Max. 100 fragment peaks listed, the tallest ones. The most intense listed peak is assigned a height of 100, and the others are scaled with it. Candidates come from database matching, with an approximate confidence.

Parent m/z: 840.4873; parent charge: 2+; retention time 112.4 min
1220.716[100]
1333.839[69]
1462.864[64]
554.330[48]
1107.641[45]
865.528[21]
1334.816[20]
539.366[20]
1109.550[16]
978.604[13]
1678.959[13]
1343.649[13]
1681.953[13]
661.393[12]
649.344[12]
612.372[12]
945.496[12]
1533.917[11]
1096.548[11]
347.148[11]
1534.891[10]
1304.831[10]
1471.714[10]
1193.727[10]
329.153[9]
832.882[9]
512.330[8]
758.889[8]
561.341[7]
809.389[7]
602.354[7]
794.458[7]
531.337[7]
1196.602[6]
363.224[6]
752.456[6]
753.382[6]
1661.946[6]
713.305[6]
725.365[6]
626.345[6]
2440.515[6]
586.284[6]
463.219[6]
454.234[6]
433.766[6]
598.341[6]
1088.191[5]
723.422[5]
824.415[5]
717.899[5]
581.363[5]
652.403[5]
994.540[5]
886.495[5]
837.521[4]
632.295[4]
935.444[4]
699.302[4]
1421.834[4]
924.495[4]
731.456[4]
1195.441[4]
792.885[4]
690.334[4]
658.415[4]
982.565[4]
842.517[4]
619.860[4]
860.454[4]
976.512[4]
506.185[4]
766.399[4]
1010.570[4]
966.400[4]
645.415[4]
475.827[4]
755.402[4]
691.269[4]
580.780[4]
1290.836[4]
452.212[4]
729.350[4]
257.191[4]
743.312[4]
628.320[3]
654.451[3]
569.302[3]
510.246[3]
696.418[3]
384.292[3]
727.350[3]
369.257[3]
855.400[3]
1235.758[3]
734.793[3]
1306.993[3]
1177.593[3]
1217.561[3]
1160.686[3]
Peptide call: IGLVRPGTALELLEAQ, probability 99%
Mods: none; Theoretical neutral mass: 1678.9618 Da; Precursor error: -1.0 ppm; Protein match: Desmoplakin (DSP, P15924); Position in protein: 2280-2295; Species: Homo sapiens; Precursor neutral mass: 1678.960 Da
Labelled peaks: b5+ at 539.366 | b11++ at 554.330 | b12-NH3++ at 602.354 | b13-H2O++ at 658.415 | b14-NH3++ at 723.422 | b9+ at 865.528 | y8+ at 886.495 | b10+ at 978.604 | b11+ at 1107.641 | b12+ at 1220.716 | b13+ at 1333.839 | b14+ at 1462.864 | b15+ at 1533.917

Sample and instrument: Sample organism: Homo sapiens. Digestion protease: trypsin. Mass spectrometer used: timsTOF Pro 2.